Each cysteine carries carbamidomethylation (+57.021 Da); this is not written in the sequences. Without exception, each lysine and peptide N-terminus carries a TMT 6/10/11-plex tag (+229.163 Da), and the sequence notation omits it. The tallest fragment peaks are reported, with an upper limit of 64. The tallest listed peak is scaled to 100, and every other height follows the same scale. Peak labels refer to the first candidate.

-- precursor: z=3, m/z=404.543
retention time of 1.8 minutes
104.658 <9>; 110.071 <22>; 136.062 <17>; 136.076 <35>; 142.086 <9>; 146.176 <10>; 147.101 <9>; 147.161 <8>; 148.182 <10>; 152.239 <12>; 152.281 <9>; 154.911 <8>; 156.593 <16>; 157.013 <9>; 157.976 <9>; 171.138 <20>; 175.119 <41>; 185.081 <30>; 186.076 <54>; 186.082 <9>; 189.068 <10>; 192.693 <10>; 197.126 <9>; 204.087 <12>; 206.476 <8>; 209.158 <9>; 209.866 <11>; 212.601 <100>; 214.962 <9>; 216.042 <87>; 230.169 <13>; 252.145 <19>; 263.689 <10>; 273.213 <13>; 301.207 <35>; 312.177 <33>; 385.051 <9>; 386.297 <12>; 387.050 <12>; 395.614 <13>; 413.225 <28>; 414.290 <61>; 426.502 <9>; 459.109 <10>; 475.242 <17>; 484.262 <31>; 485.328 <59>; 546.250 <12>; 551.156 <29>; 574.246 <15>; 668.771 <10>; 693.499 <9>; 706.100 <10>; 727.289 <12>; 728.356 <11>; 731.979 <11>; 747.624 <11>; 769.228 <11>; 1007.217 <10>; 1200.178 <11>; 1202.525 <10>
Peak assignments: 175.119 = y1; 312.177 = y2; 156.593 = y2++; 413.225 = y3; 484.262 = y4; 727.289 = y5; 301.207 = b1; 414.290 = b2; 485.328 = b3; 728.356 = b4; 273.213 = a1; 386.297 = a2; 110.071 = immonium H; 136.076 = immonium Y; 216.042 = immonium Y(ph); 230.169 = whole tag
First choice: AIAY(+79.97)ATHR
How sure: confident
Chemical formula: C48[13C]4H84N14[15N]O16P
Matched intensity: 44%
Bonds covered: 7 of 7
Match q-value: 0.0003
Protein match: Proteasome subunit beta type-8 (PSMB8, P28062)
Protein positions: 231-238
Organism: Homo sapiens
Observed mass: 1210.607 Da
Stretches of unproven order: none

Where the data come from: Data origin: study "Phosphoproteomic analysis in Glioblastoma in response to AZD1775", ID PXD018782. Sampled organism(s): Homo sapiens. The sample: strain: patient-derived xenograft line GBM84; material: glioblastoma xenograft tumour tissue; health: glioblastoma; method: TMT6plex labelling. Proteins were digested with trypsin. Spectra were acquired by HCD fragmentation.